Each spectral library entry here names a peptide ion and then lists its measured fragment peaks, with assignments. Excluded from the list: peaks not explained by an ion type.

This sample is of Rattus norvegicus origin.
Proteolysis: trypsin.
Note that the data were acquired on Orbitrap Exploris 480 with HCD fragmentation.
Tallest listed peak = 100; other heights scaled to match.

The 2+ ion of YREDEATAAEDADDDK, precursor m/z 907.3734
129.102 26 y1-H2O
130.085 12 y1-NH3
147.113 54 y1
262.139 100 y2
320.170 12 b2
377.167 36 y3
492.194 26 y4
563.233 67 y5
678.257 29 y6
693.281 18 b5
764.320 16 b6
807.301 20 y7
865.370 14 b7
878.337 33 y8
898.363 60 precursor-H2O(2+)
936.400 35 b8
949.371 16 y9
1007.436 31 b9
1050.406 18 y10
1121.466 15 y11
1136.479 36 b10
1233.498 13 b11-H2O
1250.494 19 y12
1251.504 87 b11
1322.531 24 b12
1437.581 47 b13
1552.597 67 b14
1667.633 45 b15
Confidence in the match: 99%

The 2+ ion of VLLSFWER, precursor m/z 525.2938
120.081 35 imm F
159.092 11 imm W
175.119 34 y1
185.165 75 a2
213.160 47 b2
490.241 8 y3
637.307 14 y4
724.341 65 y5
837.425 100 y6
950.505 30 y7
Confidence in the match: 99%

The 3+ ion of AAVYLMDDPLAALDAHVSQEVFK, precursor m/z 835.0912
110.071 35 imm H
120.081 33 imm F
129.102 21 y1-H2O
130.086 15 y1-NH3
136.076 58 imm Y
143.082 31 b2
147.113 35 y1
197.129 35 y3(2+)
201.123 51 int(LD-CO)
229.119 60 int(LD)
235.144 22 int(VY-CO)
242.150 93 b3
263.140 21 int(VY)
277.155 24 y2-NH3
294.182 23 y2
362.102 31 int(MDD)
377.220 20 a4
405.213 29 b4
475.185 34 int(LMDD)
490.302 14 a5
518.300 16 b5
707.872 16 y13(2+)
737.384 26 y6
812.937 94 y15(2+)
927.966 55 y17(2+)
973.513 22 y8
993.488 100 y18(2+)
1044.555 27 y9
1050.033 53 y19(2+)
1131.570 31 y20(2+)
1159.578 39 y10
1272.658 43 y11
1343.698 46 y12
1414.740 27 y13
Confidence in the match: 99%

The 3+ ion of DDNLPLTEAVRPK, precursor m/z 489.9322
129.103 17 y1-H2O
203.066 28 a2
231.061 28 b2
244.166 12 y2
345.104 38 b3
400.269 7 y3
400.736 11 y7(2+)
457.277 12 y8(2+)
496.797 21 y9-H2O(2+)
499.337 12 y4
505.803 100 y9(2+)
562.349 12 y10(2+)
570.370 32 y5
699.414 33 y6
800.462 77 y7
913.552 20 y8
1010.596 23 y9
Confidence in the match: 99%

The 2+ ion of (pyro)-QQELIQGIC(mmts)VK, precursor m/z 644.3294
129.102 18 y1-H2O
130.086 13 y1-NH3
147.113 29 y1
171.113 9 int(GI)
199.181 12 int(LI-CO)
212.102 12 a2
227.175 6 int(LI)
240.098 50 b2
242.148 12 int(IQ)
246.182 6 y2
299.173 7 int(IQG)
320.111 6 int(GIC(mmts))
341.147 6 a3
352.114 11 b3-NH3
369.140 100 b3
395.178 27 y3
454.227 14 a4
482.223 35 b4
565.284 35 y5
595.311 9 b5
676.316 29 y6-NH3
693.343 52 y6
780.393 9 b7
806.424 52 y7
919.517 12 y8
1048.566 9 y9
Confidence in the match: 99%